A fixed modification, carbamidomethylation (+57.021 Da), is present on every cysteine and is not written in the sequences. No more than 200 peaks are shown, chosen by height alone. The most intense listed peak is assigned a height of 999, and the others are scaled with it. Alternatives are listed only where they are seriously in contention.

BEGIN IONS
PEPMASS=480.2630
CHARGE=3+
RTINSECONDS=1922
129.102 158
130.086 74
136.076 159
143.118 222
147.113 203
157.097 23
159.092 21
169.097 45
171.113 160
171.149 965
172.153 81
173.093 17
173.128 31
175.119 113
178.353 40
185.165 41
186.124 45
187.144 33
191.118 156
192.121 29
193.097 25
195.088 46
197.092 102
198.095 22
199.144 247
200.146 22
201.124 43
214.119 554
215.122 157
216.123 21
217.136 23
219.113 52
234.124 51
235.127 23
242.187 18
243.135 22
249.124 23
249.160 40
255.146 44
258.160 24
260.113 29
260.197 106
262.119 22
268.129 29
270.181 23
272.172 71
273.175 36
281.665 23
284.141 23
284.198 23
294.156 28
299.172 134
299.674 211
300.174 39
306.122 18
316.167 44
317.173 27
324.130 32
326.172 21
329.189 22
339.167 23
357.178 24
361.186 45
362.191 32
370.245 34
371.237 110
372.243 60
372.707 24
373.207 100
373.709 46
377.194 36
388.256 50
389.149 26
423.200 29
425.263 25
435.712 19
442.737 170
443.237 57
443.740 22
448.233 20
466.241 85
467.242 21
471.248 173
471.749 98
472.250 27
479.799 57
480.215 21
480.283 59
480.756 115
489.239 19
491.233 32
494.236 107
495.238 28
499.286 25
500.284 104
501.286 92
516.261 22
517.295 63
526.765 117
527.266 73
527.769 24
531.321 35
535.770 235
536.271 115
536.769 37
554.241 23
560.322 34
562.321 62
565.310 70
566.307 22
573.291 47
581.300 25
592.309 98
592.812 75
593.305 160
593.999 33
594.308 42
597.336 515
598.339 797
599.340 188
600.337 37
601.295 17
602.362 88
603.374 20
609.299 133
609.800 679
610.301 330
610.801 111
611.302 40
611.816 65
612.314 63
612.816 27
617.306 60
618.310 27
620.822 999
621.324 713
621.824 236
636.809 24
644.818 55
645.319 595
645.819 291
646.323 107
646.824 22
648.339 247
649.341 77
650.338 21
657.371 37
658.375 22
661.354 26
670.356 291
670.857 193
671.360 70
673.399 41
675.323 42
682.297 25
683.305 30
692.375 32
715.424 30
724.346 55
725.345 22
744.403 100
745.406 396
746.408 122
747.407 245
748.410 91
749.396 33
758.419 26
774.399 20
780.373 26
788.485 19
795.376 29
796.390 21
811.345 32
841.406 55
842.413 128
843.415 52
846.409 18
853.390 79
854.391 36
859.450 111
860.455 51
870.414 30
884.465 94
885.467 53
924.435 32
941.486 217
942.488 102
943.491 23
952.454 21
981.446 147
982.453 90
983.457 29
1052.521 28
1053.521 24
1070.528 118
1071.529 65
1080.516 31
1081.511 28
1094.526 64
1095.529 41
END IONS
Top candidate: VVGLEGHVMEQLK - 0.99
Mods: none | Elemental formula: C63H107N17O19S | Precursor mass error: +1.5 ppm | Explained intensity: 40% | Precursor neutral mass: 1437.767 Da | Residues the ladder does not order: none
Fragment assignments:
mz,ion
147.113,y1
260.197,y2
388.256,y3
517.295,y4
648.339,y5
747.407,y6
884.465,y7
442.737,y7++
941.486,y8
471.248,y8++
1070.528,y9
535.770,y9++
592.309,y10++
620.822,y11++
670.356,y12++
199.144,b2
692.375,b7
129.102,y1-H2O
130.086,y1-NH3
242.187,y2-H2O
370.245,y3-H2O
499.286,y4-H2O
1052.521,y9-H2O
526.765,y9-H2O++
611.816,y11-H2O++
661.354,y12-H2O++
171.149,a2
270.181,int VGL
294.156,int GHV
306.122,int EGH-H2O
324.130,int EGH
357.178,int GLEG
389.149,int MEQ
423.200,int EGHV
172.153,a2 iso1
200.146,b2 iso1
443.237,y7++ iso1
443.740,y7++ iso2
471.749,y8++ iso1
472.250,y8++ iso2
527.266,y9-H2O++ iso1
527.769,y9-H2O++ iso2
536.271,y9++ iso1
536.769,y9++ iso2
592.812,y10++ iso1
612.314,y11-H2O++ iso1
612.816,y11-H2O++ iso2
621.324,y11++ iso1
621.824,y11++ iso2
649.341,y5 iso1
670.857,y12++ iso1
671.360,y12++ iso2
748.410,y6 iso1
885.467,y7 iso1
942.488,y8 iso1
943.491,y8 iso2
1053.521,y9-H2O iso1
1071.529,y9 iso1

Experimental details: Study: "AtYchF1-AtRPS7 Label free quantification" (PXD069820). Material from Arabidopsis thaliana was analysed. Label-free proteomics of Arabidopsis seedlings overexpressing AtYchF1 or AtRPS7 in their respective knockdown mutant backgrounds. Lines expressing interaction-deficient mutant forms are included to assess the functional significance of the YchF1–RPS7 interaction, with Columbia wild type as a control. Experimental condition: material: whole seedlings; time: 11 days old. enzyme=trypsin. Spectra were recorded on Orbitrap Fusion Lumos using HCD fragmentation.